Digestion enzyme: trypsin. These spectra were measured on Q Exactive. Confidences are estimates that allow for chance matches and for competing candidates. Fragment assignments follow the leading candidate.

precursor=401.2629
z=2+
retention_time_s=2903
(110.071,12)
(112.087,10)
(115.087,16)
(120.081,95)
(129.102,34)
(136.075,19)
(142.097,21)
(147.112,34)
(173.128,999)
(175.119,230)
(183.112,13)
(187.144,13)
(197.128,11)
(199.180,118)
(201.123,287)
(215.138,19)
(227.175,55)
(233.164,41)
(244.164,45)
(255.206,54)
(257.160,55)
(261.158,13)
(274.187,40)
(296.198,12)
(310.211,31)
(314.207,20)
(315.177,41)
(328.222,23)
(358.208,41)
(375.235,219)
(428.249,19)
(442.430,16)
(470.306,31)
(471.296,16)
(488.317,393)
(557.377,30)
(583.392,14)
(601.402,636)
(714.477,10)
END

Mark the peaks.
{"175.119": "y1 +R", "274.187": "y2 +V", "375.235": "y3 +T", "488.317": "y4 +L", "601.402": "y5 +L", "201.123": "b2 +SL", "314.207": "b3 +L", "257.160": "y2-NH3", "358.208": "y3-NH3", "470.306": "y4-H2O", "471.296": "y4-NH3", "583.392": "y5-H2O", "183.112": "b2-H2O", "296.198": "b3-H2O", "173.128": "a2", "187.144": "internal LT-CO", "197.128": "internal LT-H2O", "199.180": "internal LL-CO", "215.138": "internal LT", "227.175": "internal LL", "310.211": "internal LLT-H2O", "328.222": "internal LLT", "112.087": "R-NH3 immonium"}

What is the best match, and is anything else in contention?
SLLLTVR
Conf.: 99%

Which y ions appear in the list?
y1, y2, y3, y4 and y5.

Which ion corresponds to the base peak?
The ion a2 accounts for m/z 173.128: the first 2 residues (SL), charge 1+, minus CO.